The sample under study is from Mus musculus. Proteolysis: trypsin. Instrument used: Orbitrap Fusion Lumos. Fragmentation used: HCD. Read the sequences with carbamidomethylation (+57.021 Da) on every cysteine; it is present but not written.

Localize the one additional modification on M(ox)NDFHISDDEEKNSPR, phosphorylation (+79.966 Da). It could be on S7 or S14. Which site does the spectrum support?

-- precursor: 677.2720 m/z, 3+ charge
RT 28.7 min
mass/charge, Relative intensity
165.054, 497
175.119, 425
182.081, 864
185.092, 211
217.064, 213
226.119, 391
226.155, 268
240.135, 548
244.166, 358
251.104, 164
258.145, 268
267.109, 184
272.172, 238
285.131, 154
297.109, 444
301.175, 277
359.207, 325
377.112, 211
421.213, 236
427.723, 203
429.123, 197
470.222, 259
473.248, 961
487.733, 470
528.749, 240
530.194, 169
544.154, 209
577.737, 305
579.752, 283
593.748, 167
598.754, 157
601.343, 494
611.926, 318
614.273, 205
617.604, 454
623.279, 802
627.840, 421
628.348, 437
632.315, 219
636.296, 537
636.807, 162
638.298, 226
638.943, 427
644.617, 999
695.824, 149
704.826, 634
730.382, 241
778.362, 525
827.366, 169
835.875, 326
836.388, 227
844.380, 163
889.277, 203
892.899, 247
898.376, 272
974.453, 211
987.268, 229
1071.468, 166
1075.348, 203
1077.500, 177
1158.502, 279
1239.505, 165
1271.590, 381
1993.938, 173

Fits S7, not S14: y4 at 473.248, y8²⁺ at 487.733 and y5 at 601.343. The modification lies on S7, hence M(ox)NDFHIS(ph)DDEEKNSPR.

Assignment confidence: very high
Peak annotations: 175.119: y1 +R | 272.172: y2 +P | 359.207: y3 +S | 473.248: y4 +N | 601.343: y5 +K | 301.175: y5²⁺ | 730.382: y6 +E | 974.453: y8 +DE | 487.733: y8²⁺ | 377.112: b3 +M(ox)ND | 421.213: y7-H2O²⁺ | 1071.468: y9-H2O | 1158.502: y10-H3PO4 | 579.752: y10-H3PO4²⁺ | 1271.590: y11-H3PO4 | 636.296: y11-H3PO4²⁺ | 704.826: y12-H3PO4²⁺ | 778.362: y13-H3PO4²⁺ | 835.875: y14-H3PO4²⁺ | 892.899: y15-H3PO4²⁺ | 644.617: p-H3PO4³⁺ | 185.092: SP internal | 240.135: EK-H2O internal | 258.145: EK internal